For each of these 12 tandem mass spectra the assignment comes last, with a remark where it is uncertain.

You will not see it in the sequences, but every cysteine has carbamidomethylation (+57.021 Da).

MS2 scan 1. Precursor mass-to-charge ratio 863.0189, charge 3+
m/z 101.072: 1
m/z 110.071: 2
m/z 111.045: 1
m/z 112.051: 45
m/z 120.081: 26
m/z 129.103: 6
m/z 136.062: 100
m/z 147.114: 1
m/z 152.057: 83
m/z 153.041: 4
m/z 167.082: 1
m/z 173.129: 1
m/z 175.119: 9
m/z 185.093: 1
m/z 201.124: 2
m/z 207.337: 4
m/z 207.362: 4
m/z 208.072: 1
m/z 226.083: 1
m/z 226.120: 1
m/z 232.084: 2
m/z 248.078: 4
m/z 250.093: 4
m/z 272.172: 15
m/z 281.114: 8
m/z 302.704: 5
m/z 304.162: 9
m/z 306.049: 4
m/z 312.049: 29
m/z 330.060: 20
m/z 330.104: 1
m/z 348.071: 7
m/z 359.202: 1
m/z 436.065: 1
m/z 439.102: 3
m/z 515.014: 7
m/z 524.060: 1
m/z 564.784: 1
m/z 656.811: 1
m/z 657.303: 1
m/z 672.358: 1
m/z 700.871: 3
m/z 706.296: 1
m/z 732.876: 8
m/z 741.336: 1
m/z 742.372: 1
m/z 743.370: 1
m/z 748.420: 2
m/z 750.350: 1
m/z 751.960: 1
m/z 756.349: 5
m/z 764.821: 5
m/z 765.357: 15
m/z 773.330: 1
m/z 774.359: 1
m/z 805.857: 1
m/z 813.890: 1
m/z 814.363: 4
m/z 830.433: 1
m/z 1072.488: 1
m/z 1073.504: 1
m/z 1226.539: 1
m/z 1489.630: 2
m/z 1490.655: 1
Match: QNGGDKEGSGDENGS[Phospho]DQASPAIEDK via the M+2 peak (45%); alternatively QNGGDKEGSGDENGSDQAS[Phospho]PAIEDK via the M+2 peak (5%); alternatively QNGGDKEGS[Phospho]GDENGSDQASPAIEDK via the M+2 peak (5%)
Peaks accounted for (top candidate):
101.072,a_1
129.103,y_1-H2O
147.114,y_1
226.083,b_2-NH3
657.303,y_13-H3PO4(2+)
672.358,y_6
706.296,y_13(2+)
742.372,y_7-NH3
743.370,y_7-NH3 13C
830.433,y_8

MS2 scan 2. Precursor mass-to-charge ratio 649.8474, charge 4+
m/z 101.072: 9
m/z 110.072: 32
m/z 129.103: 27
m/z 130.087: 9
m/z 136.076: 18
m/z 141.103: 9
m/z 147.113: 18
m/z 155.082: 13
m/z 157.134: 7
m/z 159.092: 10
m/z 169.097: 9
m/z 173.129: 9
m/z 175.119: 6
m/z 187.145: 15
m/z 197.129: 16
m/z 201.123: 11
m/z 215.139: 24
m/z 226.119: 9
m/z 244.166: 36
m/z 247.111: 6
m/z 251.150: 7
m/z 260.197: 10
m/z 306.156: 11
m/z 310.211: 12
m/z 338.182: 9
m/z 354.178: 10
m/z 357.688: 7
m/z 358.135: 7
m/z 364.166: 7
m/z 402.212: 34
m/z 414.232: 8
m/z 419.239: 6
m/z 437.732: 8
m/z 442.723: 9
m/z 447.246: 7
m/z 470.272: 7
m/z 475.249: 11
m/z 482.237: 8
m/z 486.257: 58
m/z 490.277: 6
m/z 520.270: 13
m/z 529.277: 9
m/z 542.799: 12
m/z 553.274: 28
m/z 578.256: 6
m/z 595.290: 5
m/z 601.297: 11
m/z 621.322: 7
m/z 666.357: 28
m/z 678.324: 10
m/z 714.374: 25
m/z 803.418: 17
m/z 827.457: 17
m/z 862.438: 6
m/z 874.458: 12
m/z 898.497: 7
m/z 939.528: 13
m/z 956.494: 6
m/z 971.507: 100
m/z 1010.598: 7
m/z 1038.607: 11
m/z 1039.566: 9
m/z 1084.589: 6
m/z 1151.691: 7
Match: SLHHPAAIETVTSPGAQALINQDPK via the M+1 peak (90%)
Peaks accounted for:
101.072,immonium Q
110.072,immonium H
129.103,y_1-H2O
130.087,y_1-NH3
147.113,y_1
173.129,a_2
201.123,b_2
226.119,int(PGA)
244.166,y_2
306.156,int(HPA)
338.182,b_3
354.178,int(PGAQ)
357.688,b_7(2+)
358.135,int(NQD)
414.232,b_8(2+)
447.246,a_4
475.249,b_4
520.270,b_10-H2O(2+)
529.277,b_10(2+)
601.297,y_5
714.374,b_7
827.457,b_8
898.497,y_8
956.494,b_9

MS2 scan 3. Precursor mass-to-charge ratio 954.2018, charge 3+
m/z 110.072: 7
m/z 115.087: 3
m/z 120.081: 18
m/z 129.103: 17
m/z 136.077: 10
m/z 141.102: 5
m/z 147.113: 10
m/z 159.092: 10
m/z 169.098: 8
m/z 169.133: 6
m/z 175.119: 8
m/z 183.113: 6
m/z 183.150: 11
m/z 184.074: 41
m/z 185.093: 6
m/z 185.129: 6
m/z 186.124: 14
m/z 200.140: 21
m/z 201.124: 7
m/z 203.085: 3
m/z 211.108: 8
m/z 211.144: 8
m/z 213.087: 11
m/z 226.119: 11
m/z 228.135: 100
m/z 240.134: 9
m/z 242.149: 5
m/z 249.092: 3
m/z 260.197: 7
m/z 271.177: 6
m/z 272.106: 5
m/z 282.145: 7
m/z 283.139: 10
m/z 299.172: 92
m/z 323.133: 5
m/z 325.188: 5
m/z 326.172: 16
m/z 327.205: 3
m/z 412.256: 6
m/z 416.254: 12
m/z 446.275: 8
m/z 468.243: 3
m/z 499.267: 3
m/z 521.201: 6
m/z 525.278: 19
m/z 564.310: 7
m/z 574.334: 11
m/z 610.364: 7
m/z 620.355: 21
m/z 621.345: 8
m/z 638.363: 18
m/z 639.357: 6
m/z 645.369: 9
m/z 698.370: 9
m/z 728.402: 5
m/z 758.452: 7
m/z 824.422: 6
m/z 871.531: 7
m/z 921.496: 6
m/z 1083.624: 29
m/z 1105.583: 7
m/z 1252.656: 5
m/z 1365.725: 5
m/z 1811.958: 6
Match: NLAIPQGN[Deamidated]KIPIGEAFLPDLLAGAWIK (35%); alternatively NLAIPQ[Deamidated]GNKIPIGEAFLPDLLAGAWIK (25%); alternatively NLAIPQGNKIPIGEAFLPDLLAGAWIK via the M+1 peak (25%)
Peaks accounted for (top candidate):
120.081,immonium F
129.103,y_1-H2O
147.113,y_1
159.092,immonium W
183.150,int(IP-CO)
185.093,int(PD-CO)
185.129,int(LA)
200.140,a_2
211.108,b_2-NH3
211.144,int(IP)
213.087,int(PD)
226.119,int(PQ)
228.135,b_2
242.149,int(LAG)
260.197,y_2
271.177,a_3
282.145,b_3-NH3
283.139,int(PQG)
299.172,b_3
326.172,int(LPD)
412.256,b_4
446.275,y_3
468.243,int(PIGEA)
574.334,y_5
645.369,y_6
758.452,y_7
871.531,y_8
1083.624,y_10

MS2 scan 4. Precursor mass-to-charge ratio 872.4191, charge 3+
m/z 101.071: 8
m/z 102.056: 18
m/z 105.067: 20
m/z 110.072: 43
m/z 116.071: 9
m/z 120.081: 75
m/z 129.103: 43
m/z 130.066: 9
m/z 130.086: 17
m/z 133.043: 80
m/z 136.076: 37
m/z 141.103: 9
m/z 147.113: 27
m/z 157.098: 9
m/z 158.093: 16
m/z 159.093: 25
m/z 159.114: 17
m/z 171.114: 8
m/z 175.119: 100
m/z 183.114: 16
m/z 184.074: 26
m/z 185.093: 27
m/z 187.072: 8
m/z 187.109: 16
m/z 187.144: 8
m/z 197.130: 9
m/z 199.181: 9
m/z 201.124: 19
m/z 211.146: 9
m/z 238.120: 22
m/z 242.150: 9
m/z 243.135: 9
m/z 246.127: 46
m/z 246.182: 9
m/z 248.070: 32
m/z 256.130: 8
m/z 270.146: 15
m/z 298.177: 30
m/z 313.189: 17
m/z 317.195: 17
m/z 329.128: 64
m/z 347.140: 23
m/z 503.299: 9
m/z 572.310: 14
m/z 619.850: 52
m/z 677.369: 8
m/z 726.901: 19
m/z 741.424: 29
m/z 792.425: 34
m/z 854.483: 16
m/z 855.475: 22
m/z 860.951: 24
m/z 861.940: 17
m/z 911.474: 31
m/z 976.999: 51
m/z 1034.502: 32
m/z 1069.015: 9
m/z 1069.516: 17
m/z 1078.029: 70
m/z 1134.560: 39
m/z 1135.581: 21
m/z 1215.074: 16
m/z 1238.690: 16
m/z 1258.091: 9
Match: VSCLSDMTHMVDLNRNPLLNER via the M+1 peak (99%)
Peaks accounted for:
102.056,immonium E
110.072,immonium H
133.043,immonium C(cam)
158.093,y_1-NH3
159.114,a_2
175.119,y_1
183.114,int(LS-H2O)
187.109,b_2
201.124,int(LS)
211.146,int(PL)
248.070,int(SC)
329.128,b_3-H2O
347.140,b_3
619.850,y_10(2+)
677.369,y_11(2+)
726.901,y_12(2+)
741.424,y_6
792.425,y_13(2+)
855.475,y_7
860.951,y_14(2+)
911.474,y_15(2+)
976.999,y_16(2+)
1034.502,y_17(2+)
1069.015,y_18-H2O(2+)
1069.516,y_18-NH3(2+)
1078.029,y_18(2+)
1134.560,y_19(2+)
1238.690,y_10
1258.091,y_21(2+)

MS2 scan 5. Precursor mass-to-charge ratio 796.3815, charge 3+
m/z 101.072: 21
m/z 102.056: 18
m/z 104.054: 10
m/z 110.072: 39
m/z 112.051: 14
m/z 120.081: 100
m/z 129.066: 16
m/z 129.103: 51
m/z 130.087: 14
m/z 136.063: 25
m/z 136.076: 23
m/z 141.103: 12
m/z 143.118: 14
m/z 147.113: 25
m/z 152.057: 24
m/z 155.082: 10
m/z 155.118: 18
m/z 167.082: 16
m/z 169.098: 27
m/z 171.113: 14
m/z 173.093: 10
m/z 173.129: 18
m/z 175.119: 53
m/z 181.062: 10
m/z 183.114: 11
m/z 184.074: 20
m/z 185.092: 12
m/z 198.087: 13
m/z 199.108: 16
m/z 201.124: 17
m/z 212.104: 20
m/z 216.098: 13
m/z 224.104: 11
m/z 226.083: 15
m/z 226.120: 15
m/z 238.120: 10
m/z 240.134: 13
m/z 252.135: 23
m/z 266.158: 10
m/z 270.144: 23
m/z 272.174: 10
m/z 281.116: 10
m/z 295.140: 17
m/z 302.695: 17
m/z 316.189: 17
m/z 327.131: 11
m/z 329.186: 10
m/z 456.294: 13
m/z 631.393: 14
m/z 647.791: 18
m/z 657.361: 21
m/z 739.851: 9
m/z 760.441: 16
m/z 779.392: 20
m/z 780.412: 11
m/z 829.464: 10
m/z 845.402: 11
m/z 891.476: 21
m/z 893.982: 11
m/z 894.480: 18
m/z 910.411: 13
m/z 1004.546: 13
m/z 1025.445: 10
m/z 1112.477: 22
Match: S[Phospho]SSQEELRQQQLMETNLKR via the M+2 peak (45%); alternatively SS[Phospho]SQEELRQQQLMETNLKR via the M+2 peak (25%); alternatively SSS[Phospho]QEELRQQQLMETNLKR via the M+2 peak (15%)
Peaks accounted for (top candidate):
101.072,immonium Q
102.056,immonium E
104.054,immonium M
175.119,y_1
631.393,y_5
760.441,y_6
829.464,y_13(2+)
891.476,y_7
893.982,y_14(2+)
894.480,y_14(2+) 13C
1004.546,y_8

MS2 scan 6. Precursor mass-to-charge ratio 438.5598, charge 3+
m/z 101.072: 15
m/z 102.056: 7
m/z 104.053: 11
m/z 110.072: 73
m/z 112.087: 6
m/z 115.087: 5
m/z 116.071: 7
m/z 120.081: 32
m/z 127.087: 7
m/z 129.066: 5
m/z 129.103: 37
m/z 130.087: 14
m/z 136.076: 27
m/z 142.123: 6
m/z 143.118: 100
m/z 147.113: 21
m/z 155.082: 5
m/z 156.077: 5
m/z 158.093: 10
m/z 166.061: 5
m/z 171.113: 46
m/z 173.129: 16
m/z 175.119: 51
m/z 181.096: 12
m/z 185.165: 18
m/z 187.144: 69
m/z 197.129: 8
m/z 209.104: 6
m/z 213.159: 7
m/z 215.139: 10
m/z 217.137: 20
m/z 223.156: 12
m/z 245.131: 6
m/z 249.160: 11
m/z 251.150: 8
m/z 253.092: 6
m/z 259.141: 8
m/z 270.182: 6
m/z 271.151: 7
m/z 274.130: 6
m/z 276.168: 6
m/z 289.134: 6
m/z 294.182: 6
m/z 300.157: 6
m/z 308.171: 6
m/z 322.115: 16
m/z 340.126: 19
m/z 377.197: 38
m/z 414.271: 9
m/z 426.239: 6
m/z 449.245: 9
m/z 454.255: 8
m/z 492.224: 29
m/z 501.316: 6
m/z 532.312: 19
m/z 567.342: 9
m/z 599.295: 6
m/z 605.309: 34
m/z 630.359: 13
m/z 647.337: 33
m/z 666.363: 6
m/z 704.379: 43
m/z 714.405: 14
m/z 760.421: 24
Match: TLSDHIDE[Methyl]ITR (85%)
Peaks accounted for:
110.072,immonium H
112.087,immonium R-NH3
158.093,y_1-NH3
175.119,y_1
187.144,a_2
197.129,b_2-H2O
215.139,b_2
259.141,y_2-NH3
276.168,y_2
322.115,int(SDH-H2O)
340.126,int(SDH)
449.245,y_7(2+)
532.312,y_4
647.337,y_5
760.421,y_6

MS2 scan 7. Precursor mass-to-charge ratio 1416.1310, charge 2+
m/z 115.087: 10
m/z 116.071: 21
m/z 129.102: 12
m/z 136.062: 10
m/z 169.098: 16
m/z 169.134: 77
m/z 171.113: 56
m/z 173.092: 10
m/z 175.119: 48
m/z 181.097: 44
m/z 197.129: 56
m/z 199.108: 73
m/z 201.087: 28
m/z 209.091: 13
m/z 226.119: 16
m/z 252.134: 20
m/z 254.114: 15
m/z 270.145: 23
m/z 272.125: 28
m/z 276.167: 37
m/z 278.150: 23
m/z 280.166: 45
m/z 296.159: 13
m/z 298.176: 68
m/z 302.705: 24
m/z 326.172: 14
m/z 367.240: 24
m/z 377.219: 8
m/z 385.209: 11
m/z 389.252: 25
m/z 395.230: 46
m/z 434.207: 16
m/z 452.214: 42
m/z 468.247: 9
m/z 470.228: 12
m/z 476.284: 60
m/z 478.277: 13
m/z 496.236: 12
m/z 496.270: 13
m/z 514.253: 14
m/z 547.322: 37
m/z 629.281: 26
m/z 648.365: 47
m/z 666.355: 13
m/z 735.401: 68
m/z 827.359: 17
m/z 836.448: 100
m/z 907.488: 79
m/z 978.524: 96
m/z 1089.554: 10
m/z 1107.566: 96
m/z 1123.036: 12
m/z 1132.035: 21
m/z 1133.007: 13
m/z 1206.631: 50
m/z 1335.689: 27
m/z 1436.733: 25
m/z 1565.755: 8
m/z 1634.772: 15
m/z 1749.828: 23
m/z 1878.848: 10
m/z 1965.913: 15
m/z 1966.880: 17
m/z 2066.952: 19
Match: EAAPTPVTSEDS[Phospho]ETEVEAATSTASLTR via the M+1 peak (95%)
Peaks accounted for:
169.098,int(AP)
169.134,int(PV-CO)
171.113,int(PT-CO)
173.092,a_2
175.119,y_1
181.097,int(PT-H2O)
197.129,int(PV)
199.108,int(PT)
201.087,b_2
252.134,int(APT-H2O)
254.114,b_3-H2O
270.145,int(APT)
272.125,b_3
276.167,y_2
278.150,int(PTP-H2O)
280.166,int(TPV-H2O)
296.159,int(PTP)
298.176,int(TPV)
385.209,int(PVTS)
389.252,y_3
395.230,int(PTPV)
452.214,b_5-H2O
470.228,b_5
476.284,y_4
514.253,int(PVTSE)
547.322,y_5
629.281,int(PVTSED)
648.365,y_6
666.355,b_7
735.401,y_7
836.448,y_8
907.488,y_9
978.524,y_10
1089.554,y_11-H2O
1107.566,y_11
1132.035,y_22-H3PO4(2+)
1206.631,y_12
1335.689,y_13
1436.733,y_14
1565.755,y_15
1749.828,y_17-H3PO4
1878.848,y_18-H3PO4
1965.913,y_19-H3PO4
2066.952,y_20-H3PO4

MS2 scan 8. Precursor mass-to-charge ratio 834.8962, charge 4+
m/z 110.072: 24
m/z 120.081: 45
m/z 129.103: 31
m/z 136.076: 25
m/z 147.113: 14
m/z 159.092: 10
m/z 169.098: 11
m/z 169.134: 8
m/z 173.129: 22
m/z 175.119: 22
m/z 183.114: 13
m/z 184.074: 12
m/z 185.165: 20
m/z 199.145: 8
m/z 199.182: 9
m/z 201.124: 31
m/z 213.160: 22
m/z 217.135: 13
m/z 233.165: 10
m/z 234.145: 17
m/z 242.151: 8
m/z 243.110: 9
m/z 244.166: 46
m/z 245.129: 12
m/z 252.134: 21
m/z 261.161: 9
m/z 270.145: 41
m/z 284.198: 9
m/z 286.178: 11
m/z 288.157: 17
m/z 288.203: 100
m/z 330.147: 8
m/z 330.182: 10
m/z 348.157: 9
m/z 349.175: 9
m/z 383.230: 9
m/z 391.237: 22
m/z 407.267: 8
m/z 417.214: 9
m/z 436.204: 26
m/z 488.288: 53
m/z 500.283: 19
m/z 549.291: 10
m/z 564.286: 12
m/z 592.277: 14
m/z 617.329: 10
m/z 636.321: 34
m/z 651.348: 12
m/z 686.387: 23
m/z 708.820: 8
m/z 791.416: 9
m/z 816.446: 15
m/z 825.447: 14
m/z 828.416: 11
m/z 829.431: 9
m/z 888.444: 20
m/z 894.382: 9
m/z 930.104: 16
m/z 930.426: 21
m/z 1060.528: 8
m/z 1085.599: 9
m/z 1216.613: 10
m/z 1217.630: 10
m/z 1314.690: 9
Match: LSSLFPPAMQAQMHTGHEQEN[Deamidated]LSDSVPDLR (35%); alternatively LSSLFPPAMQAQMHTGHEQENLSDSVPDLR via the M+1 peak (25%); alternatively LSSLFPPAMQAQMHTGHEQ[Deamidated]ENLSDSVPDLR (10%); alternatively LSSLFPPAMQ[Deamidated]AQMHTGHEQENLSDSVPDLR (10%)
Peaks accounted for (top candidate):
110.072,immonium H
120.081,immonium F
173.129,a_2
175.119,y_1
183.114,b_2-H2O
201.124,b_2
270.145,b_3-H2O
288.157,b_3
288.203,y_2
383.230,b_4-H2O
500.283,y_4
686.387,y_6
888.444,y_8
930.426,y_25(3+)

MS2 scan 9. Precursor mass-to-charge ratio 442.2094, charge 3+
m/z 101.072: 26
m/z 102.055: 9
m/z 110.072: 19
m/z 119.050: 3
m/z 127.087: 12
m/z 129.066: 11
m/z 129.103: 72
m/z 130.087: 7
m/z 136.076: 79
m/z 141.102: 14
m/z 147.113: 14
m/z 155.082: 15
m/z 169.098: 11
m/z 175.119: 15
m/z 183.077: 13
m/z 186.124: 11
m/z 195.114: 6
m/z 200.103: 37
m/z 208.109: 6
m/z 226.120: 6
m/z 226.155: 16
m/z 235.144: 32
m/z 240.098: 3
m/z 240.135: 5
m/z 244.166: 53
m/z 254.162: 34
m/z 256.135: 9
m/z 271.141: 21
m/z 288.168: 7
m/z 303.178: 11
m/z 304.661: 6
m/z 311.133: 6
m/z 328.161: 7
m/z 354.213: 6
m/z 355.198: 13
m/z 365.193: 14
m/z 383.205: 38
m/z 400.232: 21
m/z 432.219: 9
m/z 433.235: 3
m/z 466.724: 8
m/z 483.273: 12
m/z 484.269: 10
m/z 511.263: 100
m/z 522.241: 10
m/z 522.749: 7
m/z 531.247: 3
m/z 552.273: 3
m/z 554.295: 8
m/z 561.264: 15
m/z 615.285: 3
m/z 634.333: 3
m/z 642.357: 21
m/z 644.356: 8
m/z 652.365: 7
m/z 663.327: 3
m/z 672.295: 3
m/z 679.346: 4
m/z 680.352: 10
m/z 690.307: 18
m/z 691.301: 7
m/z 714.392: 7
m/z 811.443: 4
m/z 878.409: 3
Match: YVEGGKEEEQR via the M+1 peak (95%)
Peaks accounted for:
101.072,immonium Q
102.055,immonium E
136.076,immonium Y
175.119,y_1
235.144,a_2
303.178,y_2
432.219,y_3
466.724,y_8(2+)
522.241,y_9-H2O(2+)
531.247,y_9(2+)
561.264,y_4
672.295,y_5-H2O
690.307,y_5

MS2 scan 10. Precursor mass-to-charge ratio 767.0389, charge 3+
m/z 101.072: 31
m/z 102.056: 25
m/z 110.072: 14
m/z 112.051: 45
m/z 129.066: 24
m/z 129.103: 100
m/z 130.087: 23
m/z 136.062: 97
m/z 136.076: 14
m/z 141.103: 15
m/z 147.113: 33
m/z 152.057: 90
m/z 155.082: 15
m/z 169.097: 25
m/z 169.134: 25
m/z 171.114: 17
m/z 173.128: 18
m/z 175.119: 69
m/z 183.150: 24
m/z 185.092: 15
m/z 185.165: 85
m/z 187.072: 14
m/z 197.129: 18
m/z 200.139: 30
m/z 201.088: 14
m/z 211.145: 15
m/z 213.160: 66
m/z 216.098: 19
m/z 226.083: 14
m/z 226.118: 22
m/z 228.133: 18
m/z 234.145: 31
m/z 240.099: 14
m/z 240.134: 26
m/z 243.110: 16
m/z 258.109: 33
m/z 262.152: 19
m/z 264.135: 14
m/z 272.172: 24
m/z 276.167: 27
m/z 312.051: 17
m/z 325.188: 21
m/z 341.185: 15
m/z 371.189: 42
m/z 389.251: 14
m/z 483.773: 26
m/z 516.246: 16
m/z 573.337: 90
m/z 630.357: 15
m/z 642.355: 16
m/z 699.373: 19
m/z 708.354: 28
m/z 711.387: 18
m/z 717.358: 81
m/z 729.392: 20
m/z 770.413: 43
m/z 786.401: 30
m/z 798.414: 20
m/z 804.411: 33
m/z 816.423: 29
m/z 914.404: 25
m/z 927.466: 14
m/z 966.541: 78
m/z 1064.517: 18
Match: KEIGTTSSPLNQQSSS[Phospho]PSLTR via the M+1 peak (85%)
Peaks accounted for:
101.072,immonium Q
102.056,immonium E
175.119,y_1
240.134,b_2-H2O
276.167,y_2
325.188,int(PLN)
389.251,y_3
573.337,y_5
642.355,y_6-H3PO4
699.373,b_7-H2O
729.392,y_7-H3PO4
786.401,b_8-H2O
804.411,b_8
816.423,y_8-H3PO4
914.404,y_8

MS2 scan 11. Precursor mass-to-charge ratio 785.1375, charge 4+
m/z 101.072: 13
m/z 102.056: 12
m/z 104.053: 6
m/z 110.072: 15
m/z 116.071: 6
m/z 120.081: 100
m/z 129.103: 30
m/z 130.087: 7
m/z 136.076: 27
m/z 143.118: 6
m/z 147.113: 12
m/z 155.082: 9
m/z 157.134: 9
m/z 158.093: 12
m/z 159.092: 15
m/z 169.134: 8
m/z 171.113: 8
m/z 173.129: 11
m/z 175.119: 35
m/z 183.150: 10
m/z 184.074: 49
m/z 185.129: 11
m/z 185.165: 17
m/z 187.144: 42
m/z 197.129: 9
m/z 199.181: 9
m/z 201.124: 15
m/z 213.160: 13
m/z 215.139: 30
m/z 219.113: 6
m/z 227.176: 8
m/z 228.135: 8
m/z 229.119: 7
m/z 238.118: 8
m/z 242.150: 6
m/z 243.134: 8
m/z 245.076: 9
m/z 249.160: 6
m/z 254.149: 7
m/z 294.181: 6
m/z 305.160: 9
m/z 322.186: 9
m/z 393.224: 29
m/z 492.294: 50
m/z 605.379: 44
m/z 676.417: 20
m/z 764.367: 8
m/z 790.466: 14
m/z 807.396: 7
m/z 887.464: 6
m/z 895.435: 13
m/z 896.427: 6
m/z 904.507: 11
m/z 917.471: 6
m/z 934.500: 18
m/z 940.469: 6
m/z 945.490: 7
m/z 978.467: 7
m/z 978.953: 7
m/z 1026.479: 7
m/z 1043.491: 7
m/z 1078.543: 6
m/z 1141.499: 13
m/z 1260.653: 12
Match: TLFDRFDMDKSGNISLDEFNNALVAFR via the M+2 peak (80%); alternatively TLFDRFDMDKSGN[Deamidated]ISLDEFNNALVAFR via the M+1 peak (15%)
Peaks accounted for (top candidate):
102.056,immonium E
104.053,immonium M
120.081,immonium F
143.118,int(VA-CO)
157.134,int(AL-CO)
158.093,y_1-NH3
171.113,int(VA)
173.129,int(IS-CO)
175.119,y_1
185.129,int(AL)
185.165,int(LV-CO)
187.144,a_2
197.129,b_2-H2O
201.124,int(IS)
213.160,int(LV)
215.139,b_2
219.113,int(AF)
228.135,int(NI)
229.119,int(LD)
245.076,int(DE)
305.160,y_2-NH3
322.186,y_2
393.224,y_3
492.294,y_4
605.379,y_5
676.417,y_6
790.466,y_7
887.464,y_8-NH3
895.435,b_7
904.507,y_8
978.467,b_17(2+)
1026.479,b_8
1141.499,b_9

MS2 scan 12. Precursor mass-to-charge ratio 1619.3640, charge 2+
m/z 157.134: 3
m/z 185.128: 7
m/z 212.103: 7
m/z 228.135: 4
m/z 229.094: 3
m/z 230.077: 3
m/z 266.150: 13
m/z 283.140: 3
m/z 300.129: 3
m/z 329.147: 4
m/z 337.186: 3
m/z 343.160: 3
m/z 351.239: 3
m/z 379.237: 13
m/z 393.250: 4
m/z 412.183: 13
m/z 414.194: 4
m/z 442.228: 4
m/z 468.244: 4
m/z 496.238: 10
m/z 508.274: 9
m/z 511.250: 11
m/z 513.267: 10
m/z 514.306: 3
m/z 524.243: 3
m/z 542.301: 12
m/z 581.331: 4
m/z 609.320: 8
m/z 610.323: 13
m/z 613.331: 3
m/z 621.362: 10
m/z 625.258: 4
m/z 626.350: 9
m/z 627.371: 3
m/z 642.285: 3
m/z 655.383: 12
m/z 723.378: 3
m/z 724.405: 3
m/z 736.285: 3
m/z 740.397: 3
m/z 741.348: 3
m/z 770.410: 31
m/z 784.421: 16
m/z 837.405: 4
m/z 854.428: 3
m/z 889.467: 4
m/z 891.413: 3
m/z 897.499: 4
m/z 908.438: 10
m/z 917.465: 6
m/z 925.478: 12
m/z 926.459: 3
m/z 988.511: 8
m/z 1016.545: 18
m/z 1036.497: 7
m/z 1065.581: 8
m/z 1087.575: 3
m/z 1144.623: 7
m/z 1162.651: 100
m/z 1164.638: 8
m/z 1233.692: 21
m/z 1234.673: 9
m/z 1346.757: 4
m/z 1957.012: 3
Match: AIVDNLNNAQLDPNAEVVIAPPALYLDFVK via the M+1 peak (85%); alternatively AIVDNLNNAQLDPN[Deamidated]AEVVIAPPALYLDFVK (5%)
Peaks accounted for (top candidate):
157.134,a_2
185.128,b_2
212.103,int(PN)
228.135,int(NL)
229.094,int(NN)
230.077,int(DN)
266.150,int(APP)
283.140,int(PNA)
300.129,int(NNA)
329.147,int(VDN)
337.186,int(APPA)
343.160,int(DNL)
393.250,y_3
412.183,int(PNAE)
442.228,int(IVDN)
496.238,b_5-NH3
508.274,y_4
511.250,int(PNAEV)
513.267,b_5
609.320,b_6-NH3
610.323,int(PNAEVV)
621.362,y_5
626.350,b_6
655.383,int(PPALYL)
723.378,b_7-NH3
740.397,b_7
784.421,y_6
837.405,b_8-NH3
854.428,b_8
897.499,y_7
908.438,b_9-NH3
925.478,b_9
1036.497,b_10-NH3
1065.581,y_9
1144.623,y_10-H2O
1162.651,y_10
1233.692,y_11
1346.757,y_12

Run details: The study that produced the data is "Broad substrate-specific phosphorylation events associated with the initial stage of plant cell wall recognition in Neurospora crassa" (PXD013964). The analysed material came from Neurospora crassa. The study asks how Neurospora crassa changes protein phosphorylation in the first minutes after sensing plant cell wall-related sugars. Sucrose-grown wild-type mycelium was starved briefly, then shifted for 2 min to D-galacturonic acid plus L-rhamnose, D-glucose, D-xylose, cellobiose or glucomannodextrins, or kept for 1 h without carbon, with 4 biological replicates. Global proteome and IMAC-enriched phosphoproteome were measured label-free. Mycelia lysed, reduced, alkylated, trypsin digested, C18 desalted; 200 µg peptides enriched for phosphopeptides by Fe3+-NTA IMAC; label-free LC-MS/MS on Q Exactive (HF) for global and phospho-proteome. The sample was digested using trypsin.